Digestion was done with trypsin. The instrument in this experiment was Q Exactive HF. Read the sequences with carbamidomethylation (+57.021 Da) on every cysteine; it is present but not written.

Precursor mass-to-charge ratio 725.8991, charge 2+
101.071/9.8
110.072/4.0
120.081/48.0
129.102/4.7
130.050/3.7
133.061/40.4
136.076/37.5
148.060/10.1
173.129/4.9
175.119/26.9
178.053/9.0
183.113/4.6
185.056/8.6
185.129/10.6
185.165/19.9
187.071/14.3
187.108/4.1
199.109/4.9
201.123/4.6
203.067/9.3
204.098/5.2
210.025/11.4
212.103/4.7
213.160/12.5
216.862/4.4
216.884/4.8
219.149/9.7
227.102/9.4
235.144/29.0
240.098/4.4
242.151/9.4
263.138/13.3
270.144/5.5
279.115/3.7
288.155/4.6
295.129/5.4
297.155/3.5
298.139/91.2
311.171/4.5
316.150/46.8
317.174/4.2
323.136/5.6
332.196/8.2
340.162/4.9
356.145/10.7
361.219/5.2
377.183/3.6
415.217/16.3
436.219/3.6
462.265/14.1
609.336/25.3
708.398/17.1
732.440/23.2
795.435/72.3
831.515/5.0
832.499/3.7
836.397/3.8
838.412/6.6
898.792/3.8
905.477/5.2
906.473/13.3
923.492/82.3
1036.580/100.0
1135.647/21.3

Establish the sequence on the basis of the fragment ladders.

The 2+ precursor at m/z 725.8991 corresponds to a neutral mass of 1449.784 Da.

The y-ion series, read from the C-terminus, with a start of 19.018 (water plus a proton):
y1 175.119: +156.101 = R
y3 361.219: +186.100 = a gap that may be S + V (this step gives no order)
y4 462.265: +101.046 = T
y5 609.336: +147.071 = F
y6 708.398: +99.062 = V
y7 795.435: +87.037 = S
y8 923.492: +128.057 = Q
y9 1036.580: +113.088 = L/I
y10 1135.647: +99.067 = V
MH+ minus the last y ion: 315.14 = an unassigned stretch

Take a proton (1.007) as the start and read the b series from the N-terminus:
b2 203.067: +202.060 = a gap that may be A + M, or D + S (this step gives no order)
b3 316.150: +113.083 = L/I
b4 415.217: +99.067 = V

Partial sequence: {202.060}LVLQSVFT{186.100}R. I and L are not distinguished.

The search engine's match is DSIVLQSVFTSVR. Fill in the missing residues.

DS accounts for the 202.060 gap (calc. 202.059).
SV accounts for the 186.100 gap (calc. 186.100).
Calculated mass 1449.783 Da; observed 1449.784 Da.

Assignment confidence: 0.99
Fragment matches:
1036.580 → y9
298.139 → b3-H2O
923.492 → y8
795.435 → y7
120.081 → imm F
316.150 → b3
175.119 → y1
609.336 → y5
1135.647 → y10
185.165 → int IV-CO
708.398 → y6
415.217 → b4
462.265 → y4
906.473 → y8-NH3
213.160 → int IV
101.071 → imm Q
242.151 → int LQ
203.067 → b2
185.056 → b2-H2O
361.219 → y3
905.477 → y8-H2O
173.129 → int SI-CO
288.155 → a3
201.123 → int SI
183.113 → int SI-H2O
187.108 → int SV